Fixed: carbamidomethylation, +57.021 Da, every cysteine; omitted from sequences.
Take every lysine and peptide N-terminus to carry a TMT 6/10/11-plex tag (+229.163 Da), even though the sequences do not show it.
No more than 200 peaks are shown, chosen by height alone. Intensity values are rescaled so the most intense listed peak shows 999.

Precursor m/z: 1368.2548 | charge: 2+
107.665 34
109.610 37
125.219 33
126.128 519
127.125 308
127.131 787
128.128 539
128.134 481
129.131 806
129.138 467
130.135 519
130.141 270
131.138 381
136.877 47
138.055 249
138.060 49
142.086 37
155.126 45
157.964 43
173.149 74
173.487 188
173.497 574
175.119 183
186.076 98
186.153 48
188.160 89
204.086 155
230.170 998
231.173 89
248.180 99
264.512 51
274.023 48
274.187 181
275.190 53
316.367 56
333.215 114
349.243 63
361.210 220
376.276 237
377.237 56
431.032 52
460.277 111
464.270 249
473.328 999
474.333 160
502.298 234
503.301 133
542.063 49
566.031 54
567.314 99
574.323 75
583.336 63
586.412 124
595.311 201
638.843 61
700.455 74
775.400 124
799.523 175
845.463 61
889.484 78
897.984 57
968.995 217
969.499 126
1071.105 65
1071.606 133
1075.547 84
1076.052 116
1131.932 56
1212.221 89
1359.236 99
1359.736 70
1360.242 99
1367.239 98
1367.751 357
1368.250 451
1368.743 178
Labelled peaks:
y1 +K: 376.28
y2 +P: 473.33
y3 +L: 586.41
y4 +N: 700.46
y5 +V: 799.52
y16++: 1071.11
b1 +F: 377.24
b2 +S: 464.27
b3 +M: 595.31
b14++: 969.00
b16++ +VN: 1075.55
a1: 349.24
a3: 567.31
p++: 1368.25
intact tag: 230.17
reporter ion: 126.13
reporter ion: 127.13
reporter ion: 127.13
reporter ion: 128.13
reporter ion: 128.13
reporter ion: 129.13
reporter ion: 129.14
reporter ion: 130.14
reporter ion: 130.14
reporter ion: 131.14
intact tag isotope: 231.17
y2 isotope: 474.33
b14++ isotope: 969.50
y16++ isotope: 1071.61
b16++ isotope: 1076.05
p++ isotope: 1368.74
Candidate peptides: {"FSMPGFKGEGPEVDVNLPK": "very likely, 90%"}
Elemental formula: C117[13C]12H202N25[15N]3O34S; Calculated monoisotopic mass: 2734.4973 Da; Mass error: -0.8 ppm; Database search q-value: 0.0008; Order not shown by the fragments: P4-D14

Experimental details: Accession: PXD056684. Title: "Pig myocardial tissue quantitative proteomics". The sample was taken from Sus scrofa domesticus. Conditions of this sample: strain: Large White; material: myocardial tissue. Proteins were cut into peptides with trypsin. Acquisition: HCD on Orbitrap Fusion.